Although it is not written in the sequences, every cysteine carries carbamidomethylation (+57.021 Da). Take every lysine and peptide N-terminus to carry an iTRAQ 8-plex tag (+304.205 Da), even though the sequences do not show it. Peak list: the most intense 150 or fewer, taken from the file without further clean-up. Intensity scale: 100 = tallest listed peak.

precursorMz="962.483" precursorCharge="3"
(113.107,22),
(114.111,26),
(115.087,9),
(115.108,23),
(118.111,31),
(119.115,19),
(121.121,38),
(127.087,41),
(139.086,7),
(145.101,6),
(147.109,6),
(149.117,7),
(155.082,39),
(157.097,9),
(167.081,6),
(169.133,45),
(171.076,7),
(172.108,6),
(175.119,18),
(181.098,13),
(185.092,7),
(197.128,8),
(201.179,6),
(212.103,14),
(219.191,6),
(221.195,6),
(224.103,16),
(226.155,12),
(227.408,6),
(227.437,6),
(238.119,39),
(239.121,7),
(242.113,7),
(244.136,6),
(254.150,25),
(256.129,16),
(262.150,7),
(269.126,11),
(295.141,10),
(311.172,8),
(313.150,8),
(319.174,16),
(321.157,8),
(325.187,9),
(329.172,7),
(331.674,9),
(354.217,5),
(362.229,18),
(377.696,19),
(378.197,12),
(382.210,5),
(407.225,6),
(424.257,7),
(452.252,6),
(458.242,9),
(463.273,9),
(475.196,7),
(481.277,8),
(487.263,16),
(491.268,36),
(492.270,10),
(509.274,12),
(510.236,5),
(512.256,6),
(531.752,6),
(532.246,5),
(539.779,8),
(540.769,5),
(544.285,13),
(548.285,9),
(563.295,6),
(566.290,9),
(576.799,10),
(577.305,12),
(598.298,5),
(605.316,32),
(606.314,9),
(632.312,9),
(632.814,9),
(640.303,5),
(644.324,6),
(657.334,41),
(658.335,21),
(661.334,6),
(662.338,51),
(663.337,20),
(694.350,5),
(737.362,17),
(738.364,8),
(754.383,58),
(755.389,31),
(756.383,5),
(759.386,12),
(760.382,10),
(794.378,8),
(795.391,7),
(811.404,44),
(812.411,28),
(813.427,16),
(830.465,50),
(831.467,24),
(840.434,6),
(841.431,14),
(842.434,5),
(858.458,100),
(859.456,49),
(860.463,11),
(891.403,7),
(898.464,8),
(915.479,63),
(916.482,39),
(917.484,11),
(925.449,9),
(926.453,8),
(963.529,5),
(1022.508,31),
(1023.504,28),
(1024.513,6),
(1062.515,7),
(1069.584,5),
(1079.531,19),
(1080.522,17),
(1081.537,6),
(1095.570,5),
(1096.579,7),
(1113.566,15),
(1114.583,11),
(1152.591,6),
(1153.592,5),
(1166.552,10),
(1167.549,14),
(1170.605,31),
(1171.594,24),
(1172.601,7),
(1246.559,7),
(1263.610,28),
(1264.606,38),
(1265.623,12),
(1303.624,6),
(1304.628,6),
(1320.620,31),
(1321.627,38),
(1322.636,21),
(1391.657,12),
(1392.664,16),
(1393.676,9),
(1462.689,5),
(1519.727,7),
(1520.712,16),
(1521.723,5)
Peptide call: GENGPVGPTGPVGAAGPSGPNGPP[Oxidation]GPAGSR
Confidence: very likely, 90%
Modifications: oxidation on P24
Elemental formula: C115[13C]7H193N38[15N]O42
Monoisotopic mass: 2884.4371 Da
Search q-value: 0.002
Order not shown by the fragments: P8-T9, P11-V12, P26-A27
Annotation:
reporter ion 113.107
reporter ion 114.111
reporter ion 115.108
reporter ion 118.111
reporter ion 119.115
reporter ion 121.121
int. GP-CO 127.087
int. GP 155.082
int. VG 157.097
int. PS-H2O 167.081
int. PV-CO 169.133
int. P[Oxidation]G 171.076
y1 175.119
int. PS 185.092
int. PV 197.128
int. PN 212.103
int. GPS-H2O 224.103
int. GPT-H2O 238.119
int. GPT-H2O M+1 239.121
int. GPS 242.113
y5^2+ 244.136
int. GPV 254.150
int. GPT 256.129
y2 262.150
int. NGP 269.126
int. GPVG 311.172
int. GPTG 313.150
y3 319.174
int. PVGA 325.187
y7^2+ 329.172
b1 362.229
y8^2+ 377.696
y8^2+ M+1 378.197
int. PVGPT 452.252
a2 463.273
y5 487.263
b2 491.268
b2 M+1 492.270
int. PVGPTG 509.274
y12-NH3^2+ 531.752
y6 544.285
b3 605.316
b3 M+1 606.314
y14^2+ 632.312
y14^2+ M+1 632.814
y7-NH3 640.303
b4-H2O 644.324
y7 657.334
y7 M+1 658.335
b4 662.338
b4 M+1 663.337
y8-NH3 737.362
y8-NH3 M+1 738.364
y8 754.383
y8 M+1 755.389
b5 759.386
y9-NH3 794.378
y9 811.404
y9 M+1 812.411
a6 830.465
a6 M+1 831.467
b6-NH3 841.431
b6-NH3 M+1 842.434
b6 858.458
b6 M+1 859.456
b6 M+2 860.463
b7-NH3 898.464
b7 915.479
b7 M+1 916.482
b7 M+2 917.484
y10 925.449
y10 M+1 926.453
y11 1022.508
y11 M+1 1023.504
y11 M+2 1024.513
y12-NH3 1062.515
y12 1079.531
b9-H2O 1095.570
b9-NH3 1096.579
b9 1113.566
b10-H2O 1152.591
b10-H2O M+1 1153.592
y13 1166.552
y13 M+1 1167.549
b10 1170.605
y14-NH3 1246.559
y14 1263.610
y14 M+1 1264.606
y15-NH3 1303.624
y15-NH3 M+1 1304.628
y15 1320.620
y15 M+1 1321.627
y15 M+2 1322.636
y16 1391.657
y16 M+1 1392.664
y16 M+2 1393.676
y17 1462.689
y18 1519.727

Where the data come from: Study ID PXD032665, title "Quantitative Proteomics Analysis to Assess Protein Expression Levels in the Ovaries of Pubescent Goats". The sample originates from Capra hircus. Sample conditions: strain: Anhui white goat; material: ovary; itraq mix: prepubertal and pubertal ovaries. The peptides come from proteins digested with trypsin. MS instrument: Q Exactive HF.